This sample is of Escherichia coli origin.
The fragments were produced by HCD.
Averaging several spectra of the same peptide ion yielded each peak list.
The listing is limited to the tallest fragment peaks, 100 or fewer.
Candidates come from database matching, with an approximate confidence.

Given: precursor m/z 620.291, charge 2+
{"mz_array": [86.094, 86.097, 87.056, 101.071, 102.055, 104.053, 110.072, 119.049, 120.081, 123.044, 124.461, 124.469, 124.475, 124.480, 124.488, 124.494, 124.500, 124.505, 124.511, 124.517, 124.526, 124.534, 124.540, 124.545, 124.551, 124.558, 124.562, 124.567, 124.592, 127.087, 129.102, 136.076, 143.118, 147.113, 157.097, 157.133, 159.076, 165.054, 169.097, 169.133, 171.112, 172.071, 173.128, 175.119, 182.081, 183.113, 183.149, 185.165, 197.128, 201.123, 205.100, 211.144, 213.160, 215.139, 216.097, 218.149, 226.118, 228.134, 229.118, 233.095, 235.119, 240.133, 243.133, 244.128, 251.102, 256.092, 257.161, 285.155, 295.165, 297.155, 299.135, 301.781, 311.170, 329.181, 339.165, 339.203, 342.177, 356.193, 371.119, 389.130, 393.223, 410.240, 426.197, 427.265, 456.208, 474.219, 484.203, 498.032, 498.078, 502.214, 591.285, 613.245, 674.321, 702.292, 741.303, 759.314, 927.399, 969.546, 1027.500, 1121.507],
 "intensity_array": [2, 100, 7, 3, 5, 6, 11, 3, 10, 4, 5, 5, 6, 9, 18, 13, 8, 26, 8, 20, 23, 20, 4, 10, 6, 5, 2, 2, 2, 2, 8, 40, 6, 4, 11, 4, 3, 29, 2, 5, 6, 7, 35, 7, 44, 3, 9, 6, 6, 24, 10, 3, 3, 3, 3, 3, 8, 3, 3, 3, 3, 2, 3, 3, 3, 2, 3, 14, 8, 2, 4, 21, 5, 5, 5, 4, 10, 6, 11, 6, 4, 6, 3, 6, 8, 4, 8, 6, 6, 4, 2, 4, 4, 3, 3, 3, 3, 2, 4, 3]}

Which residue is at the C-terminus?
The residue is tyrosine (Y).

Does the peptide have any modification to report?
Nope.

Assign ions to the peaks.
| m/z | ion |
|---|---|
| 182.081 | y1 +Y |
| 295.165 | y2 +L |
| 389.130 | b4 |
| 502.214 | b5 +I |
| 702.292 | b7 +EA |
| 759.314 | b8 +G |
| 256.092 | b3-H2O |
| 371.119 | b4-H2O |
| 484.203 | b5-H2O |
| 613.245 | b6-H2O |
| 741.303 | b8-H2O |
| 927.399 | b10-H2O |
| 102.055 | a1 |
| 159.076 | a2 |
| 474.219 | a5 |
| 226.118 | internal GVS-H2O |
| 228.134 | internal AGV |
| 244.128 | internal GVS |
| 86.097 | imm(L/I) |
| 136.076 | imm(Y) |

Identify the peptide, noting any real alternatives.
EGSDIEAGVSLY
Chance of being right: 99%

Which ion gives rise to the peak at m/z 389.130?
Ion: b4. m/z: 389.130. Corresponds to the first 4 residues (EGSD), charge 1+.

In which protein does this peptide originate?
Multidrug efflux pump subunit AcrA (acrA, P0AE06), residues 83 to 94.

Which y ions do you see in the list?
y1 and y2.

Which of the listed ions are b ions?
b4, b5, b7 and b8.